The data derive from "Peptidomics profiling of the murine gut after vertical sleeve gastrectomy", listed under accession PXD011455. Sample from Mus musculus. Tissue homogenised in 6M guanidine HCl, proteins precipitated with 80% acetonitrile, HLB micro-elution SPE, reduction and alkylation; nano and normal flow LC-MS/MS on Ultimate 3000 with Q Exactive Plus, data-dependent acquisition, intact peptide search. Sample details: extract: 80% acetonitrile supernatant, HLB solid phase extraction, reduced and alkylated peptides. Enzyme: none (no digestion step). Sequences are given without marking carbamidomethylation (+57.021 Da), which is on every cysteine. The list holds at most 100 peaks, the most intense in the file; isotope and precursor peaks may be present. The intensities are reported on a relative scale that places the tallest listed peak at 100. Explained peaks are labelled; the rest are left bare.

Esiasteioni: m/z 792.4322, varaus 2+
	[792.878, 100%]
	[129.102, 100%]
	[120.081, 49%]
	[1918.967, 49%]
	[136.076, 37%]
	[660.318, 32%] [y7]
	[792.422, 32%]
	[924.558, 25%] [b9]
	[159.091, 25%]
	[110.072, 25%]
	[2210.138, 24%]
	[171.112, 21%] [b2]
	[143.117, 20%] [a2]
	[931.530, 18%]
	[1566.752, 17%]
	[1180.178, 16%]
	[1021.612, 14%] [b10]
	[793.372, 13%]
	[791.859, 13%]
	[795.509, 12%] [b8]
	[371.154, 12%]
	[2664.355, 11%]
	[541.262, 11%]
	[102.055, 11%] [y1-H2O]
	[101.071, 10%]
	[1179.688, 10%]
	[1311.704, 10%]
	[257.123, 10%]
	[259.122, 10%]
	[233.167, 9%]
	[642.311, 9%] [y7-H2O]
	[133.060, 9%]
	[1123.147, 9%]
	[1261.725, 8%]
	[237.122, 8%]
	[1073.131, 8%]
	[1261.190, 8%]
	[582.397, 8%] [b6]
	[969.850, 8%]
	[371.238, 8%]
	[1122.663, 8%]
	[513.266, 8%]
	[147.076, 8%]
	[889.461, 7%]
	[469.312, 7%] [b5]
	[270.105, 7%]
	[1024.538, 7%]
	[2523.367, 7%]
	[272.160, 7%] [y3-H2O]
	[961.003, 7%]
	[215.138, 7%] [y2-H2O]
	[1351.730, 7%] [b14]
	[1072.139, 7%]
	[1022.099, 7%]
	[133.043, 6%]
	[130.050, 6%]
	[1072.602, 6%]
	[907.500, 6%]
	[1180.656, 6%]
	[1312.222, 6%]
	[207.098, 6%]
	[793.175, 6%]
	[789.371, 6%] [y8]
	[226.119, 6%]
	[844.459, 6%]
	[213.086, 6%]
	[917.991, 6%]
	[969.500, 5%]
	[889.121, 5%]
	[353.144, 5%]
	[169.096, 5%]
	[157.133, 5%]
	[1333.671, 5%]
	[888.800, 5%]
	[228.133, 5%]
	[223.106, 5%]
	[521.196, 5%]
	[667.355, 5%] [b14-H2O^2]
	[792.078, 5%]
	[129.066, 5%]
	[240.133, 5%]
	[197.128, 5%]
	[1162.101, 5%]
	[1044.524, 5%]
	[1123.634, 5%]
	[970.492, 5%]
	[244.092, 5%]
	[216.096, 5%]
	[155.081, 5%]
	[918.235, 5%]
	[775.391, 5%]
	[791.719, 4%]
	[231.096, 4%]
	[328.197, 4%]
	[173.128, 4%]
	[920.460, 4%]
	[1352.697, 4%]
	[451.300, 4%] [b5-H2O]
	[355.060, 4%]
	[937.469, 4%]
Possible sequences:
- GIVKALNVEPDGTGLT (confidence 90%)
Mods: none
Precursor error: -4.3 ppm
Intensity explained: 17%
Cleavages seen: 7 of 15
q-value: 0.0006
From protein: Peroxiredoxin-5, mitochondrial (Prdx5, P99029)
Protein's organism: Mus musculus
Observed mass: 1582.850 Da
Stretches of unproven order: G1-I2, V3-A5, N7-V8, D11-G14, L15-T16